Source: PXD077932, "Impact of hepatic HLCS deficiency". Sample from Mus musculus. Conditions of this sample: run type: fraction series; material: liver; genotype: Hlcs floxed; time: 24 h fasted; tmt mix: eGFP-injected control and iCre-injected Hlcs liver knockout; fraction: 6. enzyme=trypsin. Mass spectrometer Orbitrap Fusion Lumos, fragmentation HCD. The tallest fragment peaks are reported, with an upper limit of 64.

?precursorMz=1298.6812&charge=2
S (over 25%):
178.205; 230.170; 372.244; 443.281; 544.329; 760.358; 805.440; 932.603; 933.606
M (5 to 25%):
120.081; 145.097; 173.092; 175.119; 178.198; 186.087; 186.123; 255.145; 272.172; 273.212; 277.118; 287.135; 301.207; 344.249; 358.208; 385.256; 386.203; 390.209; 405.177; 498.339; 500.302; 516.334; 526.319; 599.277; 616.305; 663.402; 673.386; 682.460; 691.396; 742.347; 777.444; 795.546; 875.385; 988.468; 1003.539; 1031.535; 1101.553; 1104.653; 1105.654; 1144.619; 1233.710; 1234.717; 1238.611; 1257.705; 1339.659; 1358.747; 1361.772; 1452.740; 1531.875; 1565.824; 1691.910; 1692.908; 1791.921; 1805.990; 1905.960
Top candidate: [TMT6plex]-AAATFNPELITHILDGSPENTR
Reliability: almost certain
Competing matches: n/a
Modified residues: a TMT 6/10/11-plex tag on the N-terminus
Order not fixed by the main ion series: P7-E8, G16-S17, P18-E19, N20-T21
Matched peaks: 760.358 y7, 805.440 b6, 544.329 b4, 443.281 b3, 372.244 b2, 230.170 intact tag, 1791.921 y16, 1339.659 y12, 301.207 b1, 691.396 b5, 1031.535 b8, 1144.619 b9, 1238.611 y11, 175.119 y1, 1101.553 y10, 988.468 y9, 616.305 y5, 1565.824 y14, 875.385 y8, 1257.705 b10, 273.212 a1, 1452.740 y13, 777.444 a6, 173.092 internal AT, 663.402 a5, 526.319 b4-H2O, 344.249 a2, 390.209 y3, 1905.960 y17, 120.081 imm F, 1003.539 a8, 1358.747 b11, 599.277 y5-NH3, 673.386 b5-H2O, 145.097 internal AT-CO, 516.334 a4, 742.347 y7-H2O